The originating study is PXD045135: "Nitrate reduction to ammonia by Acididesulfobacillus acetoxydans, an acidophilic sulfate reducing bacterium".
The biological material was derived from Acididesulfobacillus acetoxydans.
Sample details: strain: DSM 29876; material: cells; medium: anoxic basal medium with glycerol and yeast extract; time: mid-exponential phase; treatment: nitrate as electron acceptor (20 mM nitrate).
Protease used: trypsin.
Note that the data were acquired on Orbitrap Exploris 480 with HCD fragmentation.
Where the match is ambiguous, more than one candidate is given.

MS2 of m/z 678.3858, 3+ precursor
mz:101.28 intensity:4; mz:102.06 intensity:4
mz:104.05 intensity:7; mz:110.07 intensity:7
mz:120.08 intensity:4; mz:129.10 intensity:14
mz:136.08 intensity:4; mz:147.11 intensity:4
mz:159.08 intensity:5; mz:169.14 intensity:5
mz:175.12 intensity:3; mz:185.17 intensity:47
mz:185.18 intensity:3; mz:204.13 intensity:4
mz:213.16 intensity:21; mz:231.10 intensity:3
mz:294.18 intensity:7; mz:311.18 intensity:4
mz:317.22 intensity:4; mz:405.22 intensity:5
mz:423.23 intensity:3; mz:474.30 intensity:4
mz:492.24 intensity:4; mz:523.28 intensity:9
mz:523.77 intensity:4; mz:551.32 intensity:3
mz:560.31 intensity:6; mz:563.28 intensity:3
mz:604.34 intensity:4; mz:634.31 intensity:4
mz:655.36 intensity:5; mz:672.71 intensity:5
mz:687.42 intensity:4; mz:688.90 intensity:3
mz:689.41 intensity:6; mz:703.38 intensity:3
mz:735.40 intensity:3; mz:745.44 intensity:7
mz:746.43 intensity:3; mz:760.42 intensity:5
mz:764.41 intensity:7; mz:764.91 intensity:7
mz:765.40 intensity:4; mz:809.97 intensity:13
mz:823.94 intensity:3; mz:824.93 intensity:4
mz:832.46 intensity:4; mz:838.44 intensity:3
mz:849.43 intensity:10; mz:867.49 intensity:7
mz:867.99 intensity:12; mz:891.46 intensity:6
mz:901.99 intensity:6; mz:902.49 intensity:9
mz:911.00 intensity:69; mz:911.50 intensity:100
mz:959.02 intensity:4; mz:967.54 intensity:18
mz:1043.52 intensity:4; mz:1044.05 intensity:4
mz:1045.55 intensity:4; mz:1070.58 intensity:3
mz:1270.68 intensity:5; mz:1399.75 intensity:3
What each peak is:
mz,ion
102.06,E immonium
120.08,F immonium
129.10,y1-H2O
147.11,y1
185.17,a2
213.16,b2
294.18,y2
405.22,y3-H2O
423.23,y3
551.32,y4
672.71,parent-NH3+++
688.90,y12++
745.44,y13++
809.97,y14++
867.49,y15++
867.99,y15++ isotope
901.99,y16-H2O++
902.49,y16-NH3++
911.00,y16++
911.50,y16++ isotope
959.02,y17-NH3++
967.54,y17++
Shortlist: {"VLSDELTARLEAAIKEFK": 0.99}
Modifications: none
Molecular formula: C91H153N23O29
Theoretical neutral mass: 2032.1205 Da
Precursor mass error: +7.4 ppm
Explained intensity: 66%
Bonds covered: 10 of 17
Species: Acididesulfobacillus acetoxydans
Stretches of unproven order: T7-I14